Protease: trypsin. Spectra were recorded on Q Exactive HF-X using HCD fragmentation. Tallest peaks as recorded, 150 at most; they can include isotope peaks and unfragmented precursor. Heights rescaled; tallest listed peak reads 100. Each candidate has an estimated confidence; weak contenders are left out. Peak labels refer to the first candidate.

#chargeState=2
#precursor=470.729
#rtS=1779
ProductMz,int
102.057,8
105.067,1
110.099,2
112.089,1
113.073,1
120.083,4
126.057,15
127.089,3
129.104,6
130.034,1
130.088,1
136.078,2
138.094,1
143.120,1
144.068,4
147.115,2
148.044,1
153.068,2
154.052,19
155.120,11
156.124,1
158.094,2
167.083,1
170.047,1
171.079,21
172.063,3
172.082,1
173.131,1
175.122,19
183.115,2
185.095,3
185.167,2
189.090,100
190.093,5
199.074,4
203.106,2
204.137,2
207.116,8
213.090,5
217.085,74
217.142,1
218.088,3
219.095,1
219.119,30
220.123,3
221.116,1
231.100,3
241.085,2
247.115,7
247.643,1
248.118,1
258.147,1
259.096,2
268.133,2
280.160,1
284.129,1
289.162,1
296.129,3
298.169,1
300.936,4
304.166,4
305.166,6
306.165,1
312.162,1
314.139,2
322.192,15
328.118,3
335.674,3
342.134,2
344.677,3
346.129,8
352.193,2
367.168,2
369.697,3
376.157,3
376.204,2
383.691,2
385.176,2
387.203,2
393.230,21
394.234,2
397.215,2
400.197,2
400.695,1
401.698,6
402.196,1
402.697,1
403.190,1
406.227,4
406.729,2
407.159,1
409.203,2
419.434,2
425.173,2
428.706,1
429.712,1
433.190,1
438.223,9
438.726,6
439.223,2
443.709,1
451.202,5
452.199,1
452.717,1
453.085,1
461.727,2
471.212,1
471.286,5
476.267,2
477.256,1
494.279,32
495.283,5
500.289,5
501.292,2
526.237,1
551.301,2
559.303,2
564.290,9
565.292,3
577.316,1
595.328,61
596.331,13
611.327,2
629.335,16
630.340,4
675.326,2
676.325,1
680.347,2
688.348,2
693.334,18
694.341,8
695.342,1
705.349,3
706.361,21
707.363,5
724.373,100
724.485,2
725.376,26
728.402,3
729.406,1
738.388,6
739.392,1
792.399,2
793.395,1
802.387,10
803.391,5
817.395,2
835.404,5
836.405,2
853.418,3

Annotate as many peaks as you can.
y1 175.12, y2 322.19, y3 393.23, y4 494.28, y4++ 247.64, y5 595.33, y5++ 298.17, y6 724.37, y7 853.42, b2 217.09, b3 346.13, y1-NH3 158.09, y2-NH3 305.17, y3-NH3 376.20, y4-H2O 476.27, y4-NH3 477.26, y5-H2O 577.32, y5-H2O++ 289.16, y6-H2O 706.36, y7-H2O 835.40, b2-H2O 199.07, b3-H2O 328.12, a2 189.09, parent-H2O++ 461.73, int(TT-H2O) 185.10, int(TT) 203.11, int(ET-H2O) 213.09, int(ET) 231.10, int(EE-H2O) 241.09, int(EE) 259.10, int(ETTA) 403.19, Imm-E 102.06, Imm-R-NH3 112.09, Imm-F 120.08, a2 iso1 190.09, b2 iso1 218.09, y3 iso1 394.23, y4 iso1 495.28, y5 iso1 596.33, y6-H2O iso1 707.36, y6 iso1 725.38, y7-H2O iso1 836.41

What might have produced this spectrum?
1) SEETTAFR (confidence 0.99)
Likely also present: M(ox)VELM(ox)ER [z=2] - b2 247.12, y2 304.17, b3 376.16, y3 451.20, y4 564.29, y5 693.33, y6 792.40